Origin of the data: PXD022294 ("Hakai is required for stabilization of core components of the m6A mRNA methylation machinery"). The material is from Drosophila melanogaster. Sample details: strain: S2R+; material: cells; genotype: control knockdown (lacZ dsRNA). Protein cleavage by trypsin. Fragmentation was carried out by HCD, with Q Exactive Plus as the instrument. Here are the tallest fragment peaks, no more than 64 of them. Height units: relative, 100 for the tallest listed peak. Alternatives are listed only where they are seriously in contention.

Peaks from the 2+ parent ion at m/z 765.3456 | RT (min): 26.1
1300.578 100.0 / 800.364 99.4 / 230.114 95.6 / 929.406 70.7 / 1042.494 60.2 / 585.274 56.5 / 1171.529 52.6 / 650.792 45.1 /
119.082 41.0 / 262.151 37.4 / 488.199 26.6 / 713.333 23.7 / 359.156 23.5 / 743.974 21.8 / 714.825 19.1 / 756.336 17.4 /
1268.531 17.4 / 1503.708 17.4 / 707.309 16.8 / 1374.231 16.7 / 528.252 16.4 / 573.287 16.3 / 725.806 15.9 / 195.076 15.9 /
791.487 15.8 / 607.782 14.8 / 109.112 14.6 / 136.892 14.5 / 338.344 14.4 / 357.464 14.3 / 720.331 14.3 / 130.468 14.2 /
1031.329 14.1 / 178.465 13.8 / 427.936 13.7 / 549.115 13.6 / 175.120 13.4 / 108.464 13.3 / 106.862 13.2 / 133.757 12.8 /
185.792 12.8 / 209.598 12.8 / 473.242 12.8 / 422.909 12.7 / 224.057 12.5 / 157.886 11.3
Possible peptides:
1) TQEELESQGHESR | 0.99
Monoisotopic mass: 1528.6754 Da
Mass error: +0.8 ppm
Share of listed intensity explained: 63%
Backbone bonds with an ion: 11 of 12
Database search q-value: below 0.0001
Precursor neutral mass: 1528.677 Da
Order taken from the database: H10-E11
Fragment annotation: 175.120 [y1]; 262.151 [y2]; 528.252 [y4]; 585.274 [y5]; 713.333 [y6]; 800.364 [y7]; 929.406 [y8]; 1042.494 [y9]; 1171.529 [y10]; 1300.578 [y11]; 650.792 [y11^2]; 714.825 [y12^2]; 230.114 [b2]; 359.156 [b3]; 488.199 [b4]; 1268.531 [b11]; 756.336 [prec-H2O^2]